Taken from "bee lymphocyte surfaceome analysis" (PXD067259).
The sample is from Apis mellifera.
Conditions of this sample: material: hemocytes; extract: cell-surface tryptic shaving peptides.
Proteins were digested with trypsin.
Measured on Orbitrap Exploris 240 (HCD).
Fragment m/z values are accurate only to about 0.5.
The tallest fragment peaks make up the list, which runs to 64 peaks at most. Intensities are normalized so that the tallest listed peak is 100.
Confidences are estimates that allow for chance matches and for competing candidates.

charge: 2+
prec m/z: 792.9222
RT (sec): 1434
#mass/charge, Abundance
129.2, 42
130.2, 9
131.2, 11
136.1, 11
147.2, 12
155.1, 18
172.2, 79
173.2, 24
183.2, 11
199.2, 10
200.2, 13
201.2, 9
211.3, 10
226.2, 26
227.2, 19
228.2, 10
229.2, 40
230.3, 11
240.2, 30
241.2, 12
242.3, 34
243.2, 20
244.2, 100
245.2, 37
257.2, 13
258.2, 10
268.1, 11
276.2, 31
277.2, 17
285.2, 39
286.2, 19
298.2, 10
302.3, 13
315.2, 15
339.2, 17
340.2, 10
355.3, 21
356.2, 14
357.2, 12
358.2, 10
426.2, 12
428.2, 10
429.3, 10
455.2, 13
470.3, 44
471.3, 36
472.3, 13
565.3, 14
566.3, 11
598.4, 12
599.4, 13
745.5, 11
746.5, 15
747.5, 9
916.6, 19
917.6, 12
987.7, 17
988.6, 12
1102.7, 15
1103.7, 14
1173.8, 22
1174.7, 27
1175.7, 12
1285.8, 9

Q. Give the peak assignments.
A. 147.2 = y1 | 244.2 = y2 | 470.3 = y4 | 598.4 = y5 | 745.5 = y6 | 172.2 = b2 | 285.2 = b3 | 599.4 = b6 | 987.7 = b10 | 129.2 = y1-H2O | 226.2 = y2-H2O | 355.3 = y3-H2O | 155.1 = b2-NH3 | 268.1 = b3-NH3 | 257.2 = a3 | 988.6 = b10 M+1

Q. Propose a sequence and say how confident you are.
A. GNLQADAGIFKPEPK (98%)

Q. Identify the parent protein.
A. Bee antiviral protein-1 (bap-1, A0A222LPT2), residues 1393 to 1407; it is shared, with other genes numbering 1.

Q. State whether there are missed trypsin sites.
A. None were missed.

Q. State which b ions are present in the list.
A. b2, b3, b6 and b10.

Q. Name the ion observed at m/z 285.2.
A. For m/z 285.2, the assignment is b3: the first 3 residues (GNL), charge 1+.